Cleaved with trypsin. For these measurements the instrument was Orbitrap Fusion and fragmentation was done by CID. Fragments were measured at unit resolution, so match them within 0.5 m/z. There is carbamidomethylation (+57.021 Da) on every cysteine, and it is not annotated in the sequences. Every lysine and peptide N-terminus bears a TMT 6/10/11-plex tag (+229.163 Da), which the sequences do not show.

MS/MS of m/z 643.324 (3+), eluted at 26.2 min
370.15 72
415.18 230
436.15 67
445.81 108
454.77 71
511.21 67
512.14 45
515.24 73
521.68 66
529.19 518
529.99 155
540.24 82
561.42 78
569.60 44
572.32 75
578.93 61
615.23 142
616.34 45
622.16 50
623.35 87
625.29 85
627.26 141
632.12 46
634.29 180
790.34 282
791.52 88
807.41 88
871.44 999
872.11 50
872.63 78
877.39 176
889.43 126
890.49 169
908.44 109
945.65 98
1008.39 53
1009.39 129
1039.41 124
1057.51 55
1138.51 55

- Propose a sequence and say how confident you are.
  VADEYTMVYSHIDR 0.99

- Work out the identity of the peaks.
  - y4, 540.24
- y5, 627.26
- y6, 790.34
- y7, 889.43
- b3, 515.24
- b5, 807.41
- b6, 908.44
- b7, 1039.41
- b8, 1138.51
- b13++, 877.39
- y7-H2O, 871.44
- y7-H2O++, 436.15
- b6-H2O, 890.49
- y10-NH3++ or y10-H2O++, 634.29
- y6 M+1, 791.52

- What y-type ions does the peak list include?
  y4, y5, y6 and y7.